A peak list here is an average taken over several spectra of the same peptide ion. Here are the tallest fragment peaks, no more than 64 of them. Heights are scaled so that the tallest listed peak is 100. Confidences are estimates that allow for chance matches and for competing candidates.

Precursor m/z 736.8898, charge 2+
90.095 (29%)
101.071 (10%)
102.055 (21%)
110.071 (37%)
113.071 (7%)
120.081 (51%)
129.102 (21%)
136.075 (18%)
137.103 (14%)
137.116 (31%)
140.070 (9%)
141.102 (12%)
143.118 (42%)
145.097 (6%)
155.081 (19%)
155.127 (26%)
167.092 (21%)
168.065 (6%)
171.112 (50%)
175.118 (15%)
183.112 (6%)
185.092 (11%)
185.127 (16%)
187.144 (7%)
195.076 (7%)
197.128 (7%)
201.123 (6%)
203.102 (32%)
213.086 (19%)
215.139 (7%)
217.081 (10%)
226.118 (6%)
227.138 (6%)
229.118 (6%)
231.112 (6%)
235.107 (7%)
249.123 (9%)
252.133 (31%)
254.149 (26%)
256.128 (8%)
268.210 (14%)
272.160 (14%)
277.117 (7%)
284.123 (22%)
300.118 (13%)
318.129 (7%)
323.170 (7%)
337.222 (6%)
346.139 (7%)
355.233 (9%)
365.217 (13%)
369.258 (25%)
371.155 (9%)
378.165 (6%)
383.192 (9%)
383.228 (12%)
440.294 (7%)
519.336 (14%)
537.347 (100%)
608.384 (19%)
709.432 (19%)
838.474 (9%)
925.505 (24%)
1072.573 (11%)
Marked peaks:
* 537.347 = y5
* 120.081 = immonium F
* 171.112 = b2
* 143.118 = a2
* 137.116 = y1-H2O
* 254.149 = b3-H2O
* 155.127 = y1
* 369.258 = y3
* 925.505 = y9
* 102.055 = immonium E
* 608.384 = y6
* 709.432 = y7
* 519.336 = y5-H2O
* 268.210 = y2
* 272.160 = b3
* 300.118 = internal SET-H2O
* 383.228 = internal PATL
* 1072.573 = y10
* 217.081 = internal SE
* 838.474 = y8
* 249.123 = internal EF-CO
* 383.192 = b4-H2O
* 187.144 = internal TL-CO
* 235.107 = internal FS
* 440.294 = y4
* 318.129 = internal SET
* 197.128 = internal TL-H2O
* 277.117 = internal EF
* 215.139 = internal TL
* 378.165 = internal TEF
Candidates, best first: {"VATEFSETAPATLK(+8)": "99%"}
Chemical formula: C59[13C]6H105N13[15N]2O23 | Cleavages seen: 12 of 13 | From protein: Phosphoglycerate kinase (pgk, P0A799) | Order not fixed by the main ion series: V1-A2

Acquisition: Organism of origin: Escherichia coli. Fragmentation method: HCD.